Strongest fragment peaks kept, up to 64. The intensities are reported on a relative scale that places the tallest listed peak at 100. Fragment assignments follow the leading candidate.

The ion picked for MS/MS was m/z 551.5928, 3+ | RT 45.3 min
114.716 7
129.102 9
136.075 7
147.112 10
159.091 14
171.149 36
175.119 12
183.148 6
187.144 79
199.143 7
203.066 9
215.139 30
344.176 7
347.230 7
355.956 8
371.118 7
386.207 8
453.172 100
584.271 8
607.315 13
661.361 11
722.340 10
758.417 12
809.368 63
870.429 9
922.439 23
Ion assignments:
187.144: a2
809.368: y7
215.139: b2
922.439: y8
607.315: y5
722.340: y6
147.112: y1
203.066: int DS
129.102: y1-H2O
344.176: b3
347.230: y3
ID: TIEGDSQLSDEMSIK
ID confidence: 99%
Also possible: none in contention
Modified residues: none; Calculated monoisotopic mass: 1651.7611 Da; Error: -2.7 ppm; Matched intensity: 51%; Backbone bonds with an ion: 8 of 14; Protein: Clustered mitochondria protein 1 (CLU1, Q03690); Location: 76-90; Taxon: Saccharomyces cerevisiae; Observed mass: 1651.757 Da

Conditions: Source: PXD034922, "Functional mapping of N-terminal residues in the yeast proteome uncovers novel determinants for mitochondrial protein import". Sample species: Saccharomyces cerevisiae. Conditions of this sample: strain: BY4741; material: cells; genotype: MAK3-protein A tagged; treatment: bait Mak3p (NatC); extract: IgG affinity purification of translating ribosomes (sel-TRAP). Peptides were generated by digestion with trypsin. Spectra from Q Exactive, fragmentation method HCD.